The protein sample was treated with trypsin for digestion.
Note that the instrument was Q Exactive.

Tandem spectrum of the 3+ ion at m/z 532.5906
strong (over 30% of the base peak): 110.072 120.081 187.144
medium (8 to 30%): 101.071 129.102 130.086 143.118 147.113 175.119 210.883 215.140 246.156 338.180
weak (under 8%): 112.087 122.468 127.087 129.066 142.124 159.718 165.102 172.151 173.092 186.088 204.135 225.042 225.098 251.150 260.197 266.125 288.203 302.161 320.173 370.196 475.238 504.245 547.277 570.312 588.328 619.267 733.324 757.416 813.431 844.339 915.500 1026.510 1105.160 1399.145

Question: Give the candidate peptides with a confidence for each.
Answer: HLHSLFQNDEEAR, probability 99%

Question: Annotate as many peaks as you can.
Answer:
175.12  y1+
246.16  y2+
504.25  y4+
619.27  y5+
733.32  y6+
251.15  b2+
475.24  b4+
588.33  b5+
844.34  y7-NH3+
370.20  b3-H2O+
570.31  b5-H2O+
320.17  int(LHS-H2O)
338.18  int(LHS)
101.07  imm. Q
110.07  imm. H
112.09  imm. R-NH3
120.08  imm. F